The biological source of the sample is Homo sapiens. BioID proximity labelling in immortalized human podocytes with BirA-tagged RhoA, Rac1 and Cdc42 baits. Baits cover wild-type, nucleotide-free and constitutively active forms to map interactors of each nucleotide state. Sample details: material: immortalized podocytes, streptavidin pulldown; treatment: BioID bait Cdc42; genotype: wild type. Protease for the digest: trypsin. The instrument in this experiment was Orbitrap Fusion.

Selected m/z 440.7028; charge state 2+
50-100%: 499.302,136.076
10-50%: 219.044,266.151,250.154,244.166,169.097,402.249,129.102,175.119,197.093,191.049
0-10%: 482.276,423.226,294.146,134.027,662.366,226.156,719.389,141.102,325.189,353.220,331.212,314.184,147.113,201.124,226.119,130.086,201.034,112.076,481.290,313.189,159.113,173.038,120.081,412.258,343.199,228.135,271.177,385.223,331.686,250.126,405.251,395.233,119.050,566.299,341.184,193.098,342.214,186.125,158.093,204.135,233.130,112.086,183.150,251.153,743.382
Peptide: C(cm)GYPAK(fo)R, 90%
Modified residues: carboxymethylation on C1 and formylation on K6
Theoretical neutral mass: 879.3909 Da
Error: +0.2 ppm
Intensity explained: 70%
Bond coverage: 6 of 6
Taxon: Homo sapiens
Residues the ladder does not order: none
Fragment assignments: 112.086 = Imm-R-NH3, 134.027 = a1, 136.076 = Imm-Y, 141.102 = PA-CO internal, 158.093 = y1-NH3, 169.097 = PA internal, 175.119 = y1, 191.049 = a2, 201.034 = b2-H2O, 219.044 = b2, 228.135 = AK(fo) internal, 250.154 = y4^2, 314.184 = y2-NH3, 325.189 = PAK(fo) internal, 331.212 = y2, 331.686 = y5^2, 385.223 = y3-NH3, 402.249 = y3, 481.290 = y4-H2O, 482.276 = y4-NH3, 499.302 = y4, 662.366 = y5, 719.389 = y6